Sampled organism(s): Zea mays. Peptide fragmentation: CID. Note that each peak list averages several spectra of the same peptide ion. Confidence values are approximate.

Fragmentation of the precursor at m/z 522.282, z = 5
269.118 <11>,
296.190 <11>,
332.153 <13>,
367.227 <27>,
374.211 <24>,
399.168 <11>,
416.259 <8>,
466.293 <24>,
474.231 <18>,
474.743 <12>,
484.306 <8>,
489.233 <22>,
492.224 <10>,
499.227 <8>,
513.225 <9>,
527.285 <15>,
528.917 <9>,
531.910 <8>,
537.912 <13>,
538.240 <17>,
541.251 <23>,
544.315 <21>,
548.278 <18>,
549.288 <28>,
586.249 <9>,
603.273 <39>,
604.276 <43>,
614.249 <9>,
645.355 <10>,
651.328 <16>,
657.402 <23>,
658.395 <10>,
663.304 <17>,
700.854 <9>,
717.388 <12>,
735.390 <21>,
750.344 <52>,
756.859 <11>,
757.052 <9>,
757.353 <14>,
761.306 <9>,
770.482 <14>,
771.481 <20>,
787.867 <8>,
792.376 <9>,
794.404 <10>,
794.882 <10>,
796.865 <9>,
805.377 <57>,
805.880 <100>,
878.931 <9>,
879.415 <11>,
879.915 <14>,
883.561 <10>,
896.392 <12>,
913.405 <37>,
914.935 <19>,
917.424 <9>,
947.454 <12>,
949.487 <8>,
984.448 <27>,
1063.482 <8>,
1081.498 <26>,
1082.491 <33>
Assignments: [(416.259, "y3"), (527.285, "y4-NH3"), (544.315, "y4"), (549.288, "b5-H2O"), (657.402, "y5"), (658.395, "y5 iso1"), (750.344, "b7-NH3"), (756.859, "b13-H2O++"), (757.052, "y19+++"), (757.353, "b13-NH3++"), (770.482, "y6"), (883.561, "y7")]
First choice: IPQVEAEHHLNFDGHLLLQQIR [0.90]
PTMs: none | Elemental formula: C117H183N35O33 | Bonds covered: 6 of 21